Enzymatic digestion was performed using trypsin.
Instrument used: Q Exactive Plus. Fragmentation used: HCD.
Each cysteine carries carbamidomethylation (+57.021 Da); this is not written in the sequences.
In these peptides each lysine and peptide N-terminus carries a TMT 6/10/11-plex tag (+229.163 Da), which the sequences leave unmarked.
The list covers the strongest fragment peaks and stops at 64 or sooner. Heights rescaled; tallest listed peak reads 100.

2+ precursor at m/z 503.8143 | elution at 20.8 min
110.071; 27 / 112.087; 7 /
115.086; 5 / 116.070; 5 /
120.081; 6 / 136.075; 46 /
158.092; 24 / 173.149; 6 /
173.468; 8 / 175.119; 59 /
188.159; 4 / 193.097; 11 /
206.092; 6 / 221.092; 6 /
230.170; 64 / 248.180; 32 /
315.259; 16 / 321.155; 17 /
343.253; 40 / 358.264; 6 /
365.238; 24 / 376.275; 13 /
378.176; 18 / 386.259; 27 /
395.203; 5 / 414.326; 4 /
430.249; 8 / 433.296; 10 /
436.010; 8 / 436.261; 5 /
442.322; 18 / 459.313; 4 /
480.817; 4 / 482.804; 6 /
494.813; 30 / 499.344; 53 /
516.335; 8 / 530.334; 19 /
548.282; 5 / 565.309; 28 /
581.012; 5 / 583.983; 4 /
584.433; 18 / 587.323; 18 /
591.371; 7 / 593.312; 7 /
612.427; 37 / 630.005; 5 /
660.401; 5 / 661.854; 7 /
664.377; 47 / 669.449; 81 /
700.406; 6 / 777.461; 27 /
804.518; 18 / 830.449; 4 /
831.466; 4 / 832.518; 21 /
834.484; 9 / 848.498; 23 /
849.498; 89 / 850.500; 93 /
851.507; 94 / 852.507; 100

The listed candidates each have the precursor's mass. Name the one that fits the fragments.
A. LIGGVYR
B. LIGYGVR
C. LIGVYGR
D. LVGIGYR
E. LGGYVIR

LVGIGYR (D).

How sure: 99%
Ion assignments:
112.087: immonium R-NH3
136.075: immonium Y
158.092: y1-NH3
175.119: y1
230.170: tag ion
315.259: a1
321.155: y2-NH3
343.253: b1
378.176: y3-NH3
395.203: y3
414.326: a2
442.322: b2
494.813: precursor-H2O(2+)
499.344: b3
548.282: y5-NH3
565.309: y5
584.433: a4
612.427: b4
664.377: y6
669.449: b5
804.518: a6
832.518: b6